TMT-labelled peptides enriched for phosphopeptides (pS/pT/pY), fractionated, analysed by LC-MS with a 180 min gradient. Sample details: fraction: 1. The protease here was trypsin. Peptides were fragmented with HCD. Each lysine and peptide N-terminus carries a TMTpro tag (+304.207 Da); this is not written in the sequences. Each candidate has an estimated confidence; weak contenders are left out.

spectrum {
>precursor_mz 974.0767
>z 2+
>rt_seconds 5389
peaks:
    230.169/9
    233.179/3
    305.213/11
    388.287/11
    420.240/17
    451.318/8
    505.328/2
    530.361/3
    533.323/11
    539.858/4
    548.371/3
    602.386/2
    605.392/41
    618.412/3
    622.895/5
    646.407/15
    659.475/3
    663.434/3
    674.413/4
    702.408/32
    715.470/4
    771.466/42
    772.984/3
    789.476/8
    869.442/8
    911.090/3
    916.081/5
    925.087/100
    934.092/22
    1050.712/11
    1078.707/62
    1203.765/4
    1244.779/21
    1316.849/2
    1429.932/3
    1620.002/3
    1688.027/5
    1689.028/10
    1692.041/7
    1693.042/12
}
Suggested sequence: DILKPS(ph)PGK [0.99]
Molecular formula: C67[13C]21H151N14[15N]6O25P
Bonds covered: 6 of 8
Observed mass: 1946.139 Da
Order not fixed by the main ion series: P5-S6, P7-G8
Peak assignments:
intact tag 305.213
b1 420.240
y1 451.318
a2 505.328
int(KP) 530.361
b2 533.323
b4 2+ 539.858
y6-H3PO4 2+ 602.386
y3 605.392
a3 618.412
b6-H3PO4 2+ 622.895
b3 646.407
int(ILK) 659.475
y4-H3PO4 674.413
y8-H3PO4 2+ 715.470
y5-H3PO4 771.466
y5 869.442
parent-H3PO4 2+ 925.087
a4 1050.712
b4 1078.707
y6-H3PO4 1203.765
b6-H3PO4 1244.779
y7-H3PO4 1316.849
y8-H3PO4 1429.932